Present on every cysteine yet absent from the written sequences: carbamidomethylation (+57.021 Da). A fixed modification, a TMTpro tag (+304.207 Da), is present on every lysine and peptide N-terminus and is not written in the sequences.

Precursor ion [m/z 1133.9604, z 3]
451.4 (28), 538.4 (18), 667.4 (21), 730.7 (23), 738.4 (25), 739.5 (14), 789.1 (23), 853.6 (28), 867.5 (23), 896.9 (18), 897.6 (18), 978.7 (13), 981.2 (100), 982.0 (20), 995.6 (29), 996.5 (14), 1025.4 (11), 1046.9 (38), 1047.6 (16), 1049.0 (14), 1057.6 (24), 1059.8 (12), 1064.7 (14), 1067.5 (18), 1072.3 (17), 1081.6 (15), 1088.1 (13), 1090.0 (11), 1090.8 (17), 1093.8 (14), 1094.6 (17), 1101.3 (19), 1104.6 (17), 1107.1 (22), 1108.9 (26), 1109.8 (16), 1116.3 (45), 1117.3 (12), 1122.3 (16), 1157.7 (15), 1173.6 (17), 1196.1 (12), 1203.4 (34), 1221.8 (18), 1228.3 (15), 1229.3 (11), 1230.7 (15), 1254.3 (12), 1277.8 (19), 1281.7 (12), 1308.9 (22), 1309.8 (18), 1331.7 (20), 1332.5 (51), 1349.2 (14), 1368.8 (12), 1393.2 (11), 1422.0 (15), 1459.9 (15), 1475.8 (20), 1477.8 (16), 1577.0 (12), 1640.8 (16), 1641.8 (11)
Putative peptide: QTVVSDTELSIVESSVISLLQEAESK 99%
Molecular formula: C135[13C]14H253N31[15N]4O53
Calculated mass: 3398.8529 Da
Error: +1.9 ppm
Matched intensity: 40%
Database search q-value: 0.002
Protein: WD repeat-containing protein 11 (WDR11, Q9BZH6)
Residues: 641-666
Taxon: Homo sapiens
Observed mass: 3398.859 Da
Peak assignments: y1 at 451.4, y2 at 538.4, y3 at 667.4, y4 at 738.4, y4 iso1 at 739.5, b13^2+ at 853.6, y5 at 867.5, b16-H2O^2+ at 981.2, y6 at 995.6, y6 iso1 at 996.5, b17^2+ at 1046.9, b20^2+ at 1203.4, y8 at 1221.8, b9 at 1277.8, y9 at 1308.9, y9 iso1 at 1309.8, y10 at 1422.0, b11-H2O at 1459.9, b11 at 1477.8, b12 at 1577.0

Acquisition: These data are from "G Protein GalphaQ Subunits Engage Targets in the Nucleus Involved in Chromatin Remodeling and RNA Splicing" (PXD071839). Sample organism: Homo sapiens. Proximity labeling screen to identify signaling partners of the G protein alpha subunit Galphaq in HEK293A cells using TurboID fused to wild-type or constitutively active (Q209L) Galphaq, with a plasma membrane-targeted TurboID-CaaX as a non-specific control, each in triplicate. Biotinylated proteins were captured by streptavidin and quantified by TMT10plex multiplexed LC-MS/MS. Sample conditions: strain: HEK293A; material: cells; extract: streptavidin pulldown of biotinylated proteins; multiplexed conditions: Galphaq(Q209L)-TurboID, Galphaq(wild type)-TurboID, TurboID-CaaX control. Protease for the digest: trypsin. Fragmentation by CID; spectra measured on Orbitrap Fusion. MS2 resolution: low (0.5 m/z tolerance).